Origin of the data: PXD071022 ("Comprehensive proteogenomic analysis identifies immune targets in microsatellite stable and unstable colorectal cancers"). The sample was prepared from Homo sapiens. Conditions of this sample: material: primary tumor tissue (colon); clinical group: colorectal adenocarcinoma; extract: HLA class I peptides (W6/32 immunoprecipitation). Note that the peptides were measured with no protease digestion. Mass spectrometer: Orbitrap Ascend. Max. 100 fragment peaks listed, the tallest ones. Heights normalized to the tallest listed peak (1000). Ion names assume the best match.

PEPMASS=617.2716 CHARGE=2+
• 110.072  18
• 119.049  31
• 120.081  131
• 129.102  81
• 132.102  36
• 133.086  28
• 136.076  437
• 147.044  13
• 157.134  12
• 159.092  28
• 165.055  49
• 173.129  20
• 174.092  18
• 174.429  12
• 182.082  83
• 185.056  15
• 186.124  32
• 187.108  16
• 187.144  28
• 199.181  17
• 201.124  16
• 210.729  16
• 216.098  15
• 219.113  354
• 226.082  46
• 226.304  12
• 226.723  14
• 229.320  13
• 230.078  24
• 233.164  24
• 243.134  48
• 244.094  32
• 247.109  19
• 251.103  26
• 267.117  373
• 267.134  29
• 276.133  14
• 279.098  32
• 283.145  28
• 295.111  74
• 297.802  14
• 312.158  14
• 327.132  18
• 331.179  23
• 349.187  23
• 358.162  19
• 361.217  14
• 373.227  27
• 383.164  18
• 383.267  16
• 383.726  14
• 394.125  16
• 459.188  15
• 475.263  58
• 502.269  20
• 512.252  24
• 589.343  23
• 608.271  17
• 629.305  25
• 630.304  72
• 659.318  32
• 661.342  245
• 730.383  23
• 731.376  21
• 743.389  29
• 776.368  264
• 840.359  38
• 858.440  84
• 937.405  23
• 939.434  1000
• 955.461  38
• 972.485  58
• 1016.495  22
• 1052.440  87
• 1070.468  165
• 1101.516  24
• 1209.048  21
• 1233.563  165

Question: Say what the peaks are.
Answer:
* 361.217 = y3 +SRV
* 475.263 = y4 +N
* 661.342 = y5 +W
* 331.179 = y5 2+
* 776.368 = y6 +D
* 939.434 = y7 +Y
* 1070.468 = y8 +M
* 295.111 = b2 +YM
* 267.117 = a2
* 608.271 = precursor-H2O 2+
* 251.103 = int YD-CO
* 279.098 = int YD
* 136.076 = immonium Y
* 159.092 = immonium W

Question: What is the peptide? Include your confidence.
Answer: {"YMYDWNSRV": "near certain"}

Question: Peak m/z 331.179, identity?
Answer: Ion: y5 2+. m/z: 331.179. Corresponds to the last 5 residues (WNSRV), charge 2+.

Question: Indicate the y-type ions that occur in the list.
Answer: y3, y4, y5, y6, y7 and y8.

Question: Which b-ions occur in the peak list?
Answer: b2.